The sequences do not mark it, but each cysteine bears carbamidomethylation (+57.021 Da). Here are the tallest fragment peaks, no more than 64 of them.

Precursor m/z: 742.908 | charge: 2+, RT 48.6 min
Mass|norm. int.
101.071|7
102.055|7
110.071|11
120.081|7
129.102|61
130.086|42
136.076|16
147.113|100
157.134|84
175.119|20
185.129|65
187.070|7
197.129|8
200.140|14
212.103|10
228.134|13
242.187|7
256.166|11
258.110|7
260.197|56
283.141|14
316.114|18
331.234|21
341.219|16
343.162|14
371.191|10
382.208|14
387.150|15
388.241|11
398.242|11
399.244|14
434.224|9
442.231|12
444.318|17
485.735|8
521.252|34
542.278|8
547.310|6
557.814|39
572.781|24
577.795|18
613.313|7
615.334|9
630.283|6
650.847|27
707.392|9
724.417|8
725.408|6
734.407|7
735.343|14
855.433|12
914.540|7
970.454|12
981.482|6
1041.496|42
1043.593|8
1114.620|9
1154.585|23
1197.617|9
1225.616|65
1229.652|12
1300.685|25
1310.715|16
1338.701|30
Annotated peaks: y1 (147.113) | y2 (260.197) | y3 (331.234) | y4 (444.318) | y8 (914.540) | y9 (1043.593) | y10 (1114.620) | y10^2 (557.814) | y11 (1229.652) | y11^2 (615.334) | y12 (1300.685) | y12^2 (650.847) | y13^2 (707.392) | b2 (185.129) | b3 (256.166) | b4 (371.191) | b5 (442.231) | b8 (855.433) | b10 (1041.496) | b10^2 (521.252) | b11 (1154.585) | b11^2 (577.795) | b12 (1225.616) | b12^2 (613.313) | b13 (1338.701) | y1-18 (129.102) | y1-17 (130.086) | y2-18 (242.187) | a2 (157.134) | a12 (1197.617) | a13 (1310.715) | internal AD (187.070) | internal EQ (258.110) | internal DAE (316.114) | internal ADAE (387.150) | imm Q (101.071) | imm E (102.055)
Sequences that fit:
#1 AIADAEQRGELAIK, 0.75
#2 AIADAEQRGELALK, 0.25
Leucine and isoleucine cannot be told apart here.
Measured neutral mass: 1483.801 Da

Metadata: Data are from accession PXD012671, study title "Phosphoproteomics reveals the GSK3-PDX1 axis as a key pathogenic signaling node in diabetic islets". The study's record names Homo sapiens and Mus musculus. Experimental condition: material: pancreatic islets. Digestion was done with trypsin. Run on Q Exactive, fragmented with HCD.